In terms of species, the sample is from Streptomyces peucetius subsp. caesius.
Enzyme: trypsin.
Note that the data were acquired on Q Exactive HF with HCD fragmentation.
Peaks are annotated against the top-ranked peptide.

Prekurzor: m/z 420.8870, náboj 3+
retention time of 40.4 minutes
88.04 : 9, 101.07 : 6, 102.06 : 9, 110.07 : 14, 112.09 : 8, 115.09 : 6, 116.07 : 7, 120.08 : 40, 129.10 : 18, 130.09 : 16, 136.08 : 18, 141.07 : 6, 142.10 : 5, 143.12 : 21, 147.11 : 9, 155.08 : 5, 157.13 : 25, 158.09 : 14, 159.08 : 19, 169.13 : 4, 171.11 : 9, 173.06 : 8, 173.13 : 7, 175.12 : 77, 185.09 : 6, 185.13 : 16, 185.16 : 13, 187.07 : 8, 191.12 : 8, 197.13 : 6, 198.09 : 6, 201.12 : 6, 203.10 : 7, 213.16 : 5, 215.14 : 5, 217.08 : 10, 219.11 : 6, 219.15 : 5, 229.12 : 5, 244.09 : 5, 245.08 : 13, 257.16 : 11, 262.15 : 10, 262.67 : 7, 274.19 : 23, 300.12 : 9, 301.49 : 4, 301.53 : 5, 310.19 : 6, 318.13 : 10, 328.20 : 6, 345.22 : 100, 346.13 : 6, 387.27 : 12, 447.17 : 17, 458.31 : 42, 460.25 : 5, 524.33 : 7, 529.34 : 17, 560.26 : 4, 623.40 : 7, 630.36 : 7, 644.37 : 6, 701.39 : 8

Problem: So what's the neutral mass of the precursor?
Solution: (m/z − 1.00728) × 3 = 1259.639 Da.

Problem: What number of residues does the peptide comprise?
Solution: Residue count: 12.

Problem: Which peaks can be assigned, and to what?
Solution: 175.12 [y1] | 274.19 [y2] | 345.22 [y3] | 458.31 [y4] | 529.34 [y5] | 644.37 [y6] | 701.39 [y7] | 203.10 [b2] | 318.13 [b3] | 447.17 [b4] | 560.26 [b5] | 158.09 [y1-NH3] | 257.16 [y2-NH3] | 328.20 [y3-NH3] | 185.09 [b2-H2O] | 300.12 [b3-H2O] | 143.12 [int IG-CO] | 157.13 [int AL-CO] | 159.08 [int DA-CO] | 171.11 [int IG] | 173.06 [int GD] | 185.13 [int AL] | 187.07 [int DA] | 217.08 [int TD] | 244.09 [int GDA] | 245.08 [int DE] | 346.13 [int TDE] | 88.04 [imm(D)] | 102.06 [imm(E)] | 112.09 [imm(R-NH3)]

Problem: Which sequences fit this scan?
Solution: TTDEIGDALAVR, probability 99%

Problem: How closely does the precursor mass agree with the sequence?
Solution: We calculate m/z 420.8859, so the error is +2.7 ppm.

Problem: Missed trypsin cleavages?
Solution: Zero.